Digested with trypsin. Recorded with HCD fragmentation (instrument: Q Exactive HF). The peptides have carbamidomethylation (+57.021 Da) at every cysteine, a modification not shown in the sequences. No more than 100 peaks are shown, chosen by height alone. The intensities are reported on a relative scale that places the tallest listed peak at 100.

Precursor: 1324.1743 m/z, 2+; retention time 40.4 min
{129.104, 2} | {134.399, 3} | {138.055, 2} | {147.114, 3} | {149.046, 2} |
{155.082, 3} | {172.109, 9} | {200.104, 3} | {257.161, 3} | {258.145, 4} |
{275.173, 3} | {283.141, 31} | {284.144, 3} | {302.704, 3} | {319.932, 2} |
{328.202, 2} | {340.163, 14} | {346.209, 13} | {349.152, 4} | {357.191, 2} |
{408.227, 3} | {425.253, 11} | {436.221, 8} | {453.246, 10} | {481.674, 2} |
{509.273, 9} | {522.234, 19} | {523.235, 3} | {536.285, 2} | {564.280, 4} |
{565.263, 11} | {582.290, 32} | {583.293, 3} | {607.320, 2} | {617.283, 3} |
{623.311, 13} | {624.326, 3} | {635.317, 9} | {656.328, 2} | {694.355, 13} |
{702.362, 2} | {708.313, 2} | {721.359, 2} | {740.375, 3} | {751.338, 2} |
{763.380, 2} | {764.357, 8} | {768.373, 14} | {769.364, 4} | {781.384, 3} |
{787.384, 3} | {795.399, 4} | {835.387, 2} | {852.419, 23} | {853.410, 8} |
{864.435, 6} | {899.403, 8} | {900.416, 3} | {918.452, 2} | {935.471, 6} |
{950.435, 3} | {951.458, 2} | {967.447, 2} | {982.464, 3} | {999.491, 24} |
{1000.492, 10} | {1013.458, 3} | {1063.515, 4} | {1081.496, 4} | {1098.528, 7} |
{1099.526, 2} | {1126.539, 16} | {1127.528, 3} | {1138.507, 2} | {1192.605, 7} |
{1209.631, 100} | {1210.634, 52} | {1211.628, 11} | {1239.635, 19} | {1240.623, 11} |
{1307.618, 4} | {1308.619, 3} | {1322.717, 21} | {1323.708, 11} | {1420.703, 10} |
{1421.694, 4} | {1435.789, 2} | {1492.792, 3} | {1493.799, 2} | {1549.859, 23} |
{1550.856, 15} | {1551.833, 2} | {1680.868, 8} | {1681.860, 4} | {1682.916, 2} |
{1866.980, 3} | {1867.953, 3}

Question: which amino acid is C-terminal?
Residue: lysine (K).

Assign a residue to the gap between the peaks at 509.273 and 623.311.
The match is asparagine (N): gap 114.038, residue mass 114.043.

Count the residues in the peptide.
Number of residues: 25.

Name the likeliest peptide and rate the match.
1. QAPGQGLEWMGGIIPIFGTANYAQK (almost certain, 99%)

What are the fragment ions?
ion	m/z
y1	147.114
int. PG	155.082
a2	172.109
b2	200.104
y2-H2O	257.161
y2-NH3	258.145
y2	275.173
int. PGQ	283.141
int. PGQ isotope	284.144
int. PGQG	340.163
y3	346.209
int. ANY	349.152
int. PGQGL	453.246
y4	509.273
b6-NH3	522.234
b6-NH3 isotope	523.235
int. PGQGLE	582.290
int. PGQGLE isotope	583.293
y5	623.311
b7-NH3	635.317
y6	694.355
b8-H2O	763.380
b8-NH3	764.357
b8	781.384
y7	795.399
y8-NH3	835.387
y8	852.419
b9-NH3	950.435
b9	967.447
y9-NH3	982.464
y9	999.491
y9 isotope	1000.492
b10-NH3	1081.496
b10	1098.528
b10 isotope	1099.526
b11-NH3	1138.507
y11-NH3	1192.605
y11	1209.631
y11 isotope	1210.634
y11 2nd isotope	1211.628
b13-H2O	1307.618
b13-H2O isotope	1308.619
b14-H2O	1420.703
y13	1435.789
y14	1492.792
y14 isotope	1493.799
y15	1549.859
y15 isotope	1550.856
y16	1680.868
y16 isotope	1681.860
y17	1866.980

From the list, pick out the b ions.
b2, b8, b9 and b10.

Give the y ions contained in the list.
y1, y2, y3, y4, y5, y6, y7, y8, y9, y11, y13, y14, y15, y16 and y17.

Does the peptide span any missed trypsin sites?
It has none.